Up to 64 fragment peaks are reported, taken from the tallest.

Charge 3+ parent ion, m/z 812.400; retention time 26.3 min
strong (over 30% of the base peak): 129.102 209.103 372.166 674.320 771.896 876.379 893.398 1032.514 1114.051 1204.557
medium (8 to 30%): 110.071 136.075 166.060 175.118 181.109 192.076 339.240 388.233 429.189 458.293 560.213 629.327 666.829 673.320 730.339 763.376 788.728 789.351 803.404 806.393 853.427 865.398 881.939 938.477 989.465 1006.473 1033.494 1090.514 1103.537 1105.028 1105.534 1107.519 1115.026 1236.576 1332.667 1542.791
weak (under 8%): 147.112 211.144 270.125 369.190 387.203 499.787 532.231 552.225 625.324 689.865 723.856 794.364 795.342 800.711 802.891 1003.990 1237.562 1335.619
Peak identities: y1 = 175.118, y3 = 388.233, y6 = 674.320, y7 = 789.351, y8 = 876.379, y9 = 989.465, y10 = 1090.514, y11 = 1204.557, y12 = 1332.667, y12 2+ = 666.829, y14 = 1542.791, y14 2+ = 771.896, y15 2+ = 853.427, y16 2+ = 881.939, y17 2+ = 938.477, y18 2+ = 1003.990, y19 2+ = 1032.514, y20 2+ = 1114.051, b2 = 209.103, b3 = 372.166, b4 = 429.189, b6 = 673.320, b7 = 730.339, b8 = 893.398, b10 = 1103.537, b13 2+ = 723.856, y14-NH3 2+ = 763.376, y20-H2O 2+ = 1105.028, y20-NH3 2+ = 1105.534, a2 = 181.109, a8 = 865.398, parent-H2O 3+ = 806.393, internal PL = 211.144, internal PLK = 339.240, immonium H = 110.071, immonium Y = 136.075
Match: AHYGMIGYPLKNTLSDNGDVNR - 99%
Modified residues: none
Molecular formula: C105H163N31O34S
Matched intensity: 73%
Backbone bonds with an ion: 16 of 21
Protein: Nucleotidyl transferase domain-containing protein (Amuc_0031, B2UL89)
Species: Akkermansia muciniphila

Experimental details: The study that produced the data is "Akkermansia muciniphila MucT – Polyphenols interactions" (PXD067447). The biological source of the sample is Akkermansia muciniphila ATCC BAA-835. Experimental condition: strain: MucT (ATCC BAA-835); material: cells; medium: basal medium; treatment: vehicle control; time: 12 h. Proteins were proteolysed with trypsin. The measurements used Orbitrap Exploris 480 as the mass spectrometer and HCD for fragmentation.